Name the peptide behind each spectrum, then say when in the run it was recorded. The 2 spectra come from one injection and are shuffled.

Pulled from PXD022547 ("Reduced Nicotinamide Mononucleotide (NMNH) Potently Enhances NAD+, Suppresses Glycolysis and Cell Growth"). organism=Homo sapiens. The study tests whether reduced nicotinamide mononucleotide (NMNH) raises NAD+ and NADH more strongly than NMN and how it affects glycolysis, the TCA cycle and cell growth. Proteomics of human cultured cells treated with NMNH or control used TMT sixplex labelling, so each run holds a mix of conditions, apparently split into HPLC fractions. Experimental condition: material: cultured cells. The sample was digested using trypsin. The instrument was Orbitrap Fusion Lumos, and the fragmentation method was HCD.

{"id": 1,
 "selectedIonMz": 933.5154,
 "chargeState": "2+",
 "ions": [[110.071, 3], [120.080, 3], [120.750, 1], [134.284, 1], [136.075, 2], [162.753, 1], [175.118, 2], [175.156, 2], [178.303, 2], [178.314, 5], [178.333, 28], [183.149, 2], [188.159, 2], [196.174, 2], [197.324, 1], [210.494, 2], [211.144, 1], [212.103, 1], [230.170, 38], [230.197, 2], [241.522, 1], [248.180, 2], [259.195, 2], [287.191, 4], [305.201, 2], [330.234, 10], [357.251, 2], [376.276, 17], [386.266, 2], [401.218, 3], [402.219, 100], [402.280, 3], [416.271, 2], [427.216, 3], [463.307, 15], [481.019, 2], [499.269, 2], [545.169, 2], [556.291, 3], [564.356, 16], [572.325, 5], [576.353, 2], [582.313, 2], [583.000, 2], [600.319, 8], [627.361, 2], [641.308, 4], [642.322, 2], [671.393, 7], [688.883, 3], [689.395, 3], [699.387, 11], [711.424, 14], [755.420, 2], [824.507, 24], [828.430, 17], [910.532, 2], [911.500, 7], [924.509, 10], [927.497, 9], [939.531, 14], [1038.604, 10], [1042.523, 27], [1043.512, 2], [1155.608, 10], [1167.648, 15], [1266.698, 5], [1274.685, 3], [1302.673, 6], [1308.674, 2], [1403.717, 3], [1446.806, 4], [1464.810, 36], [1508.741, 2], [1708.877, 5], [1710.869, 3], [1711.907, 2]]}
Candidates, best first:
1. (tmt)-GN(deam)PTVEVDLFTSK(tmt) [99%]
Fragment annotation:
immonium F	120.080
tag ion	230.170
a1	259.195
b1	287.191
y1	376.276
b2	402.219
int. PTVE	427.216
y2	463.307
b3	499.269
y3	564.356
a4	572.325
b4-18	582.313
b4	600.319
a5	671.393
b5	699.387
y4	711.424
y5	824.507
b6	828.430
precursor-18^2	924.509
b7	927.497
y6	939.531
y7	1038.604
b8	1042.523
b9	1155.608
y8	1167.648
a10	1274.685
b10	1302.673
b11	1403.717
y11-18	1446.806
y11	1464.810
Retention time: 75.7 min

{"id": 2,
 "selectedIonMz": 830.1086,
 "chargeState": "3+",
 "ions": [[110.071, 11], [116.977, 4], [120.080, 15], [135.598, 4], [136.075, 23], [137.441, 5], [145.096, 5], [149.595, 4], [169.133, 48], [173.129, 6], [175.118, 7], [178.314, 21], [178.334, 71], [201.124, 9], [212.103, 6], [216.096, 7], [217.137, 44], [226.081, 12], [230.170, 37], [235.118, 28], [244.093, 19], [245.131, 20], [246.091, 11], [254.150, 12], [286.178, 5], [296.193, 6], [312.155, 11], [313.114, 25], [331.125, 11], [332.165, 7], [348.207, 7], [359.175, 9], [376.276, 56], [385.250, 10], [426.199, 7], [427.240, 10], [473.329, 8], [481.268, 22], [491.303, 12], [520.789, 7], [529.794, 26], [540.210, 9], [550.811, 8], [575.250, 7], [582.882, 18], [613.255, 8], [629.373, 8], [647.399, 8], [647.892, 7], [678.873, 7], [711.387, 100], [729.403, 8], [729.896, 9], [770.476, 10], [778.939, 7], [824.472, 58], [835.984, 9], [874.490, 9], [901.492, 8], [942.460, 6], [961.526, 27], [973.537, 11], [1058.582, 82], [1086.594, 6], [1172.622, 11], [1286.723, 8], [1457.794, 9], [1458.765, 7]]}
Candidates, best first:
1. LMNESLMLVTALNPHIGYDK(tmt) [99%]
Fragment annotation:
immonium H	110.071
immonium Y	136.075
int. SL-28	173.129
int. SL	201.124
int. NP	212.103
int. NE-28	216.096
a2	217.137
int. NE-18	226.081
tag ion	230.170
int. PH	235.118
int. NE	244.093
b2	245.131
int. MN	246.091
int. TAL	286.178
int. NES-18	313.114
int. NES	331.125
int. SLM	332.165
b3	359.175
y1	376.276
y6^2	481.268
y2	491.303
y7-18^2	520.789
y7^2	529.794
b5	575.250
y10^2	678.873
y4	711.387
y11^2	729.403
y12^2	778.939
y5	824.472
y6	961.526
y7	1058.582
y8	1172.622
y11	1457.794
Retention time: 83.8 min